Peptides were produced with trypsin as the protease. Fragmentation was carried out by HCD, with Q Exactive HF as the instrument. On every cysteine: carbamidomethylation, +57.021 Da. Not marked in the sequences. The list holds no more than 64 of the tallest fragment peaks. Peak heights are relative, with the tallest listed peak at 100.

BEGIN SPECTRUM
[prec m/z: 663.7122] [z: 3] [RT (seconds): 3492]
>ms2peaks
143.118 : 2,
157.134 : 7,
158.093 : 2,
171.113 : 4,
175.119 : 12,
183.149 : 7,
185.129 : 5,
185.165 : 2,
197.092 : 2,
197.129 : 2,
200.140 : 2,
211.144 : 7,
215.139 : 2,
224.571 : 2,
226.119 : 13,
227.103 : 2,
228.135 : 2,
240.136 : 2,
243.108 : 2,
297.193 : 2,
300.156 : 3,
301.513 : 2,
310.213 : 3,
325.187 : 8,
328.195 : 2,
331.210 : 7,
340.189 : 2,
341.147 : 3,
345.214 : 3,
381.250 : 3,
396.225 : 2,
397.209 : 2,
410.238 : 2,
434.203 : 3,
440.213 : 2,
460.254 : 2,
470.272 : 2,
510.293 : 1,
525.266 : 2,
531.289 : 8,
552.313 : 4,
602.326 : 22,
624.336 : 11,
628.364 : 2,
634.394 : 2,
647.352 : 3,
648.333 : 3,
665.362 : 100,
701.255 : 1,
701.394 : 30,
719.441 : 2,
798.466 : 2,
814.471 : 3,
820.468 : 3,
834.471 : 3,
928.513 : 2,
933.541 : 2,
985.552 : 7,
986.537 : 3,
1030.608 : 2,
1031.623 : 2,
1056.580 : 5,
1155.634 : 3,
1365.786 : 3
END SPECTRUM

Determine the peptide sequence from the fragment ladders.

Precursor neutral mass is 1988.115 Da (m/z 663.7122, charge state 3+).

y-ion ladder, read starting at the C-terminus, from H2O plus a proton (19.018):
y1 175.119: +156.101 = R
y(n) 331.210: +156.091 = a gap (could be R, or G + V, in either order)
y(n) 460.254: +129.044 = E
y(n) 531.289: +71.035 = A
y(n) 602.326: +71.037 = A
y(n) 701.394: +99.068 = V
y(n) 814.471: +113.077 = L/I
y(n) 928.513: +114.042 = N
y(n) 985.552: +57.039 = G
y(n) 1056.580: +71.028 = A
y(n) 1365.786: +309.206 = an unresolved gap
Going from the last y ion to the whole peptide (MH+): 623.34 = an unresolved gap

From the N-terminus, the b series, with one proton (1.007) as its origin:
b2 185.129: +184.122 = a gap (could be A + L/I, in either order)
b3 300.156: +115.027 = D
b4 397.209: +97.053 = P
b5 525.266: +128.057 = Q
b6 624.336: +99.070 = V
b8 834.471: +210.135 = a gap (could be L/I + P, in either order)
b9 933.541: +99.070 = V

Together the steps give [184.122]DPQV[210.135]VAGNLVAAE[156.091]R, with each open stretch written as its mass. I and L are not distinguished.

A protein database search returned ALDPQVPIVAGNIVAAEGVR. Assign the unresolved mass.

AL weighs 184.121, for the gap of 184.122.
PI weighs 210.137, for the gap of 210.135.
GV weighs 156.090, for the gap of 156.091.
The whole peptide comes to 1988.105 Da, against 1988.115 measured.

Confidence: 0.99
Peak assignments:
- 157.134: a2
- 158.093: y1-NH3
- 175.119: y1
- 185.129: b2
- 228.135: int. VAG
- 243.108: int. AGN
- 300.156: b3
- 310.213: int. VPI
- 325.187: int. PQV
- 331.210: y3
- 341.147: int. DPQ
- 381.250: int. PIVA
- 397.209: b4
- 440.213: int. DPQV
- 460.254: y4
- 525.266: b5
- 531.289: y5
- 552.313: int. PIVAGN
- 602.326: y6
- 624.336: b6
- 634.394: int. PQVPIV
- 701.394: y7
- 814.471: y8
- 834.471: b8
- 928.513: y9
- 933.541: b9
- 985.552: y10
- 1056.580: y11
- 1365.786: y14